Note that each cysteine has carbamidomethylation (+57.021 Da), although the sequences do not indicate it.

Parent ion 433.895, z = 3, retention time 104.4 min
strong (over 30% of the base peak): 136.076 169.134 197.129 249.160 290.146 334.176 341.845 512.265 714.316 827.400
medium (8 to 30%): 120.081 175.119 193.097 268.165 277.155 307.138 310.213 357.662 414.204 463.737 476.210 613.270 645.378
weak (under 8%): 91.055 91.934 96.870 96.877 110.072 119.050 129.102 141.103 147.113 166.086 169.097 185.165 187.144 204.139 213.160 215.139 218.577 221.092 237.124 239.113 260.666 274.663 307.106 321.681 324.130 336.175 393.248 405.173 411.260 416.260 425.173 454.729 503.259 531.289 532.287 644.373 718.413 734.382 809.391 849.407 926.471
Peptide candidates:
  YIPVLTHADDR [99%]
Molecular formula: C58H90N16O18; Matched intensity: 82%; Cleavages seen: 9 of 10; Precursor neutral mass: 1298.663 Da
Peak annotations: 136.076 -> imm Y, 249.160 -> a2, 169.134 -> int PV-28, 197.129 -> int PV, 341.845 -> y9^3, 512.265 -> y9^2, 827.400 -> y7, 290.146 -> y2, 714.316 -> y6, 414.204 -> y7^2, 175.119 -> y1, 613.270 -> y5, 307.138 -> y5^2, 463.737 -> y8^2, 476.210 -> y4, 357.662 -> y6^2, 277.155 -> b2, 310.213 -> int IPV, 926.471 -> y8, 411.260 -> int PVLT, 110.072 -> imm H, 503.259 -> y9-18^2, 405.173 -> y3, 185.165 -> int VL-28, 213.160 -> int VL, 187.144 -> int LT-28, 239.113 -> int TH, 215.139 -> int LT, 324.130 -> int HAD, 454.729 -> y8-18^2, 809.391 -> y7-18

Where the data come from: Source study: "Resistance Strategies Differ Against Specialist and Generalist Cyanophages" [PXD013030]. The sample: organism: Synechococcus; treatment: cyanophage infection. Cleavage enzyme: trypsin. The spectra come from Q Exactive, and fragmentation was by HCD.